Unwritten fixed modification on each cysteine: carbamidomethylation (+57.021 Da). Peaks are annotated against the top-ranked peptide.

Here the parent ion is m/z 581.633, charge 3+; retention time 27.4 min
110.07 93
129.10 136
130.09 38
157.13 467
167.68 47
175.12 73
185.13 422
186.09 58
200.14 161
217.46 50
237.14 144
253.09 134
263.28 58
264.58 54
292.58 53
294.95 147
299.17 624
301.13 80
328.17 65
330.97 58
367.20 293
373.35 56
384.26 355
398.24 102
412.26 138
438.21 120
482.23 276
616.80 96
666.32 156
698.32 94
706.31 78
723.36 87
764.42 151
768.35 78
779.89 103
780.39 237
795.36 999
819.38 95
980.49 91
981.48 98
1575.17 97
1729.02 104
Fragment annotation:
  175.12 y1 +R
  482.23 y4 +GSY
  698.32 y6 +SE
  795.36 y7 +P
  980.49 y9 +GK
  616.80 y11^2 +HD
  666.32 y12^2 +V
  779.89 y14^2 +NI
  185.13 b2 +IA
  299.17 b3 +N
  412.26 b4 +I
  157.13 a2
  384.26 a4
  186.09 internal-AN
  237.14 internal-VH
  253.09 internal-HD
  398.24 internal-ANIV
  438.21 internal-HDGK
  110.07 imm(H)
What it could be:
* IANIVHDGKPSEGSYR: 99%
PTMs: none | Formula: C75H119N23O25 | Calculated mass: 1741.8747 Da | Matched intensity: 66% | Residues whose order the peaks leave open: I1-A2, H6-D7, G8-K9, S11-E12, G13-Y15

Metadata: The sample material stems from Homo sapiens. The technique used to fragment the peptides was HCD.